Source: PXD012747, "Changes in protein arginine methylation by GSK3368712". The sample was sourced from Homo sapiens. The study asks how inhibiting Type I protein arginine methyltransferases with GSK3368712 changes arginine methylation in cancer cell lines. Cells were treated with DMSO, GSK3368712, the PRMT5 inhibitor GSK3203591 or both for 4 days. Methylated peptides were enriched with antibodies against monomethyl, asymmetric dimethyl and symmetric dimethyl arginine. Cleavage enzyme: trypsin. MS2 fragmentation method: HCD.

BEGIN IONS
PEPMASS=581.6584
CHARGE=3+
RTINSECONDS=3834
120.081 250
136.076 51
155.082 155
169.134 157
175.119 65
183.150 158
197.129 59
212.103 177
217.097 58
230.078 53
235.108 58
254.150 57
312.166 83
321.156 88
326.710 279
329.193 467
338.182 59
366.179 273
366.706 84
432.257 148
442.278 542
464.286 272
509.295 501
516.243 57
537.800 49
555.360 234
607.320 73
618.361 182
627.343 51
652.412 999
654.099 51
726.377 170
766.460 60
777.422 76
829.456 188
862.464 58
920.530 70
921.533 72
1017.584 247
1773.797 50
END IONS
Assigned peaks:
mz,ion
175.12,y1 +R
329.19,y3 +PG
442.28,y4 +L
555.36,y5 +I
652.41,y6 +P
326.71,y6 2+
766.46,y7 +N
432.26,y8 2+ +P
920.53,y9 +G
1017.58,y10 +P
509.30,y10 2+
516.24,b5
726.38,b7 +PL
312.17,y3-NH3
235.11,a2
155.08,internal GP
169.13,internal PV-CO
197.13,internal PV
212.10,internal PN
254.15,internal PVG
366.18,internal PGPN
464.29,internal PVGPL
120.08,imm(F)
921.53,y9 iso1
Proposed peptides: {"FDPVGPLPGPNPILPGR": "99%"}
Explained intensity: 80% | Bonds covered: 10 of 16 | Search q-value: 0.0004 | Source protein: F-box only protein 7 (FBXO7, Q9Y3I1) | Residues: 482-498 | Measured neutral mass: 1741.953 Da | Order taken from the database: F1-G5, P6-L7, P15-G16